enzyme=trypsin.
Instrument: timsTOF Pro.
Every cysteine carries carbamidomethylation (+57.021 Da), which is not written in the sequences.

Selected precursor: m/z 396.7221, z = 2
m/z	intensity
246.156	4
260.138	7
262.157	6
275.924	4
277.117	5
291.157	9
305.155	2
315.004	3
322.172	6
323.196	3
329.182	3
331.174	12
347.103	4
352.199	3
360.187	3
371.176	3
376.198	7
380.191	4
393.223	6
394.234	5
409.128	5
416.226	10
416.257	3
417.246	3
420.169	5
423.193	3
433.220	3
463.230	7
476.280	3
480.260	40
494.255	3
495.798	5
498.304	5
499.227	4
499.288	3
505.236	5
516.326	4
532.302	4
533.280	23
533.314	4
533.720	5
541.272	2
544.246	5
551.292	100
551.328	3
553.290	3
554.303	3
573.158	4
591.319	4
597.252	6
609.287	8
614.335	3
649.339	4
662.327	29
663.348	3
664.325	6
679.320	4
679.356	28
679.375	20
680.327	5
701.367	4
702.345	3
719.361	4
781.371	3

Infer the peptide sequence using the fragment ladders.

The neutral mass of the precursor (m/z 396.7221, 2+) is 791.430 Da.

The y ions, taken from the C-terminus, build up from water plus a proton (19.018):
y2 246.156: +227.138 = maybe A + R, or L/I + N, or Q + V; order not shown
y3 393.223: +147.067 = F
y4 480.260: +87.037 = S
y5 551.292: +71.032 = A
y6 679.356: +128.064 = Q
Delta mass, final y ion to intact peptide (MH+): 113.08 = L/I

What the steps support is LQASF[227.138 Da]; they leave the rest open. I and L are not distinguished.

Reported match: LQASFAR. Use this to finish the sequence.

The gap of 227.138 is AR, calculated 227.138.
The whole peptide comes to 791.429 Da, against 791.430 measured.

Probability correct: 99%
Peak assignments: y5 = 551.292, y4 = 480.260, y6-NH3 = 662.327, y6 = 679.356, y5-H2O = 533.280, y6-H2O++ = 331.174, y3-NH3 = 376.198, y4-NH3 = 463.230, y3 = 393.223, y2 = 246.156